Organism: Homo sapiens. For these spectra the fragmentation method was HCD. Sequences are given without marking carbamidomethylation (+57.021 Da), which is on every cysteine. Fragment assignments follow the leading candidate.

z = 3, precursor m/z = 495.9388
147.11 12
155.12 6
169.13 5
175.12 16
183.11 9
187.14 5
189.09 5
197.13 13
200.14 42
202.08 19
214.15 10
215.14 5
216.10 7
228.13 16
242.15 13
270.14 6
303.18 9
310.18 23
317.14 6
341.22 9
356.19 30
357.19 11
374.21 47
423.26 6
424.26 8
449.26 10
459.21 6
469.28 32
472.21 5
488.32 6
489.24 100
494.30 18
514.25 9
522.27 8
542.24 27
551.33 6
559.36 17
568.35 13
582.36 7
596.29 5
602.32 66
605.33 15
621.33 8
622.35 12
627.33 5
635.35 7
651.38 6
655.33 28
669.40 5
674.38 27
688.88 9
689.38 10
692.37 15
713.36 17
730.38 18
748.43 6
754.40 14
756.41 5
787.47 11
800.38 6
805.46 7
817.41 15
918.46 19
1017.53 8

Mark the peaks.
175.12 is y1; 303.18 is y2; 374.21 is y3; 489.24 is y4; 602.32 is y5; 730.38 is y6; 817.41 is y7; 918.46 is y8; 1017.53 is y9; 228.13 is b2; 356.19 is b3; 469.28 is b4; 568.35 is b5; 669.40 is b6; 357.19 is y3-NH3; 472.21 is y4-NH3; 713.36 is y6-NH3; 800.38 is y7-NH3; 651.38 is b6-H2O; 200.14 is a2; 189.09 is int TS; 214.15 is int IQ-CO; 216.10 is int SQ; 242.15 is int IQ; 317.14 is int TSQ; 341.22 is int QLV

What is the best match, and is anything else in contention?
1. NIQLVTSQIDAQR: almost certain, 99%

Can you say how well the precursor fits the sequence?
Theory gives m/z 495.9388; the error is then -0.1 ppm.